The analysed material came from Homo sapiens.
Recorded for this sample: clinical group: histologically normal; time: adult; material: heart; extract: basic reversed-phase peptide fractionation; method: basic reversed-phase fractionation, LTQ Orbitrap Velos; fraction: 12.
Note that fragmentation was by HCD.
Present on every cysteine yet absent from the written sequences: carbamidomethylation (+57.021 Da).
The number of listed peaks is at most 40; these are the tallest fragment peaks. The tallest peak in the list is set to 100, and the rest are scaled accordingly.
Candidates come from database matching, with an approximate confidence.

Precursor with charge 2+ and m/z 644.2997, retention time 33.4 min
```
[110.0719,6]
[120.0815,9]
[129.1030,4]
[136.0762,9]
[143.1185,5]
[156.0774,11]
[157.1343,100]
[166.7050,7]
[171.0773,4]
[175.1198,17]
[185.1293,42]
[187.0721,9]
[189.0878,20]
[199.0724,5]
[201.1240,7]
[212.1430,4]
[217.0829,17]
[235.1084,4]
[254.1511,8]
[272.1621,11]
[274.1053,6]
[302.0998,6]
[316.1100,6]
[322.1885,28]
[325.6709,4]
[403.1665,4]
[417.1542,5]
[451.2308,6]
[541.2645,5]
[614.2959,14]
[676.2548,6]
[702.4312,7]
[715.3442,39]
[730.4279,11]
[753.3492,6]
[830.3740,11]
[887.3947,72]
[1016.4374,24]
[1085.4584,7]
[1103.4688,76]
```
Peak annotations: 175.1198 = y_1, 322.1885 = y_2, 451.2308 = y_3, 614.2959 = y_4, 715.3442 = y_5, 830.3740 = y_6, 887.3947 = y_7, 1016.4374 = y_8, 1103.4688 = y_9, 185.1293 = b_2, 272.1621 = b_3, 1085.4584 = y_9-H2O, 254.1511 = b_3-H2O, 157.1343 = a_2, 187.0721 = int. EG, 189.0878 = int. SE-CO, 199.0724 = int. SE-H2O, 201.1240 = int. LS, 217.0829 = int. SE, 274.1053 = int. SEG, 302.0998 = int. EGD, 120.0815 = F immonium, 136.0762 = Y immonium
First choice: ALSEGDTYEFR (0.99)
Modified residues: none
Bond coverage: 9 of 10
From protein: Titin (TTN, Q8WZ42)
Residues: 29932-29942
Observed mass: 1286.585 Da
Residues whose order the peaks leave open: A1-L2